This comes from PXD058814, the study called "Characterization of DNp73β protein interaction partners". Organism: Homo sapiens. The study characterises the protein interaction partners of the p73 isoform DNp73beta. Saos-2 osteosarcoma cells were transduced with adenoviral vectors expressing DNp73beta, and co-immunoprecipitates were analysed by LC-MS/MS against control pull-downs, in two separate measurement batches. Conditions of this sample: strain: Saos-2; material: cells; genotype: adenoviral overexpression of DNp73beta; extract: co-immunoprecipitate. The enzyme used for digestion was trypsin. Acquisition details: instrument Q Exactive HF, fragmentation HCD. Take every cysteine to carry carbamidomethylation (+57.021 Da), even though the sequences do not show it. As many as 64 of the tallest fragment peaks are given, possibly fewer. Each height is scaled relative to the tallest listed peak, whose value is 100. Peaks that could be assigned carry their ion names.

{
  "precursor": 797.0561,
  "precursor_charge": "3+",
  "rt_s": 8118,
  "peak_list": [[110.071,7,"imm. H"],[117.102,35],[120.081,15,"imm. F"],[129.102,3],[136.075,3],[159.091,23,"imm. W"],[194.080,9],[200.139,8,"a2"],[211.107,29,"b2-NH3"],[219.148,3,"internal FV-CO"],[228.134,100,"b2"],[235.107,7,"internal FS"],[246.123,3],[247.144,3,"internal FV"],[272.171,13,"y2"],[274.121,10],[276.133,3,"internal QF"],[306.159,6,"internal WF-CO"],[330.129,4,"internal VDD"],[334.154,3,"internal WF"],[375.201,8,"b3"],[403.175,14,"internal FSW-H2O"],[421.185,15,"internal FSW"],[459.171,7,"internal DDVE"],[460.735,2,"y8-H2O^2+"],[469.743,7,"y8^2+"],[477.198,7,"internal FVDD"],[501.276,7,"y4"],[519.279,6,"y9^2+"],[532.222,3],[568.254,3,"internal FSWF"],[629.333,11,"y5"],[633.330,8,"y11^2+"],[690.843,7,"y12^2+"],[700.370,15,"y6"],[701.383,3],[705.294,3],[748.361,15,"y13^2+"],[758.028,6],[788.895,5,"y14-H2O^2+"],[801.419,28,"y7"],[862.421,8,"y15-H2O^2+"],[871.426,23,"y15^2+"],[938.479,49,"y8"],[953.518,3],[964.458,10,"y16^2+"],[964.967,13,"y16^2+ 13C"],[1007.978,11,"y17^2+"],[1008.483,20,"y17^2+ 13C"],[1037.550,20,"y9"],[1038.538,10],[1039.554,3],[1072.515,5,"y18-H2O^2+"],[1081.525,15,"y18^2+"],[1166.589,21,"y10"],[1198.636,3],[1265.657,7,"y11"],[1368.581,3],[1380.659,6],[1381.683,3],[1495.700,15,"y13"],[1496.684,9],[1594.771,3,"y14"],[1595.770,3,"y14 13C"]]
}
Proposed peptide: VQFSWFVDDVEVHTAQTQPR (confident, 99%)
Modified residues: none
Precursor error: -1.4 ppm
Matched intensity: 84%
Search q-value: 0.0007
Residues the ladder does not order: V1-Q2, T17-Q18, P19-R20